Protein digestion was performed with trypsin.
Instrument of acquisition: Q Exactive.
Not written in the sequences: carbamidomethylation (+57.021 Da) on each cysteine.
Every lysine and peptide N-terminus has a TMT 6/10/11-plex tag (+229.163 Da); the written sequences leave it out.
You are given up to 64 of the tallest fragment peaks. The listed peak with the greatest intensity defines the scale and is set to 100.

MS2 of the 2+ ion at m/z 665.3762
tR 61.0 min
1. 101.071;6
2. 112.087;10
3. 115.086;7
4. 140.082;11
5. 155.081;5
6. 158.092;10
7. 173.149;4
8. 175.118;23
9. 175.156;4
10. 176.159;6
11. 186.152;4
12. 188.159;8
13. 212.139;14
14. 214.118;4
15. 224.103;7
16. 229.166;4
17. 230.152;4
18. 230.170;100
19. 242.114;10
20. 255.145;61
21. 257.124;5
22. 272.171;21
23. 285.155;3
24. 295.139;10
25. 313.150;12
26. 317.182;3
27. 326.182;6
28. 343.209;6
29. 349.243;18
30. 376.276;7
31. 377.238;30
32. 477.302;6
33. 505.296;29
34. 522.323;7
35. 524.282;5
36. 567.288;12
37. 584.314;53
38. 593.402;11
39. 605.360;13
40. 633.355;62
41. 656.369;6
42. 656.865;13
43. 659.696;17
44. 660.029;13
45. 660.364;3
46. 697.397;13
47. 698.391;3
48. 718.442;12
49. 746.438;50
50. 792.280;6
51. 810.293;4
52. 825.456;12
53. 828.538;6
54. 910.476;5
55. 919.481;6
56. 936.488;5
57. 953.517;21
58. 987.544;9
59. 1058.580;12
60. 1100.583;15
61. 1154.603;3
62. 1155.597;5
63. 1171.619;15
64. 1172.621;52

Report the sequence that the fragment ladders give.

Precursor at m/z 665.3762 and 2+, hence neutral mass 1328.738 Da.

y series, read from the C-terminus, beginning at water plus a proton (19.018):
y1 175.118: +156.100 = R
y2 272.171: +97.053 = P
y3 343.209: +71.038 = A
y? 584.314: +241.105 = a gap, not read here
y? 697.397: +113.083 = L/I
y? 825.456: +128.059 = Q
y? 953.517: +128.061 = Q
Spacing between the final y ion and MH+: 376.23 = F with the terminal +229.16

b ladder, starting at 1.007 for a proton, read from the N-terminus:
b1 377.238: +376.231 = F with the terminal +229.16
b2 505.296: +128.058 = Q
b3 633.355: +128.059 = Q
b4 746.438: +113.083 = L/I
b? 987.544: +241.106 = a gap, not read here
b? 1058.580: +71.036 = A
Gap between the last b ion and the whole peptide (MH+, less water): 253.15 = perhaps P + R (order unknown)

From these steps alone: FQQL[gap 241.106]APR. L = Leu or Ile.

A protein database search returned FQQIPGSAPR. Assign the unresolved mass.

PGS accounts for the 241.106 gap (calc. 241.106).
Peptide mass: 1328.740 Da (calculated).

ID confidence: 99%
Marked peaks:
175.118  y_1+
272.171  y_2+
343.209  y_3+
584.314  y_6+
697.397  y_7+
825.456  y_8+
953.517  y_9+
377.238  b_1+
505.296  b_2+
633.355  b_3+
746.438  b_4+
987.544  b_7+
1058.580  b_8+
158.092  y_1-NH3+
255.145  y_2-NH3+
326.182  y_3-NH3+
567.288  y_6-NH3+
936.488  y_9-NH3+
349.243  a_1+
477.302  a_2+
605.360  a_3+
718.442  a_4+
656.369  parent-H2O++
656.865  parent-NH3++
155.081  internal-PG
224.103  internal-PGS-H2O
242.114  internal-PGS
257.124  internal-QQ
313.150  internal-PGSA
101.071  immonium Q
112.087  immonium R-NH3
230.170  tag ion